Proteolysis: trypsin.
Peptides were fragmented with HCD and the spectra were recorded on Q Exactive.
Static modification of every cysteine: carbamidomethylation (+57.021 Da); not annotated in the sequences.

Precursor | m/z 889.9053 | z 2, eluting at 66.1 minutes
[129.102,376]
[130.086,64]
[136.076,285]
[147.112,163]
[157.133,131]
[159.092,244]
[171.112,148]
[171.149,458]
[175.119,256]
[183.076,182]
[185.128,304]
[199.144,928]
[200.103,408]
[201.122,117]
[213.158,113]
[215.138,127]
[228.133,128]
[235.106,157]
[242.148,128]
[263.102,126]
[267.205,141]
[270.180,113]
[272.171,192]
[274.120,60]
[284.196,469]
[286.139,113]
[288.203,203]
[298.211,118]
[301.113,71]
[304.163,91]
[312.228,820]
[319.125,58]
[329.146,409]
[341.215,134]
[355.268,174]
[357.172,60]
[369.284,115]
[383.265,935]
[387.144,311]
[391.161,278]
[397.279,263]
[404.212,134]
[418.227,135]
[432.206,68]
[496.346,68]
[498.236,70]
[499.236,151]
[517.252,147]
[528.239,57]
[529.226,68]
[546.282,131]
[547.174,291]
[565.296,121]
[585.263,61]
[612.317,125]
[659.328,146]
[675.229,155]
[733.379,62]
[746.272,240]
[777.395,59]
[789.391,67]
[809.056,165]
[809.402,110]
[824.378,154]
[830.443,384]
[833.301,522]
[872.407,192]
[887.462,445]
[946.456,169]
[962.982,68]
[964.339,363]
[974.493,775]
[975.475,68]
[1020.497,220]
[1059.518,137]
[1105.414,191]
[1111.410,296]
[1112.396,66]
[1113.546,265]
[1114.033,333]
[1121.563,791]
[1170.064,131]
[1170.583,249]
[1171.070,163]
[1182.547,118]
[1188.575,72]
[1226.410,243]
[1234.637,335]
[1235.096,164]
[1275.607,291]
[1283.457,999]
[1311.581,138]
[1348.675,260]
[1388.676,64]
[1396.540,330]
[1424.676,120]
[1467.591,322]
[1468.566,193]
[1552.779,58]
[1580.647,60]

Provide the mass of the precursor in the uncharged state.
1777.796 Da, i.e. (m/z − 1.00728) × 2.

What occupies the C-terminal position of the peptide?
That is cysteine (C).

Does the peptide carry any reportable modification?
No, there is none to report.

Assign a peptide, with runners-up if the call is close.
VVIALGDFMSAQCHAC (0.99)

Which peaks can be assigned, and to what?
| m/z | ion |
|---|---|
| 387.14 | y3+ |
| 547.17 | y4+ |
| 675.23 | y5+ |
| 746.27 | y6+ |
| 833.30 | y7+ |
| 964.34 | y8+ |
| 1111.41 | y9+ |
| 1283.46 | y11+ |
| 1396.54 | y12+ |
| 1467.59 | y13+ |
| 1580.65 | y14+ |
| 199.14 | b2+ |
| 312.23 | b3+ |
| 383.27 | b4+ |
| 496.35 | b5+ |
| 171.15 | a2+ |
| 355.27 | a4+ |
| 242.15 | int ALG |
| 284.20 | int VIA |
| 286.14 | int LGD |
| 298.21 | int IAL |
| 397.28 | int VIAL |

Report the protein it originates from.
Eukaryotic initiation factor 4A (PSYICH_LOCUS13145, A0A9P0GLY0), residues 134 to 149.

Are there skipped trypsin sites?
Zero missed sites.

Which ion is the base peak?
The signal at m/z 1283.457 is annotated y11+: the last 11 residues (GDFMSAQCHAC), charge 1+.

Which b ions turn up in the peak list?
b2, b3, b4 and b5.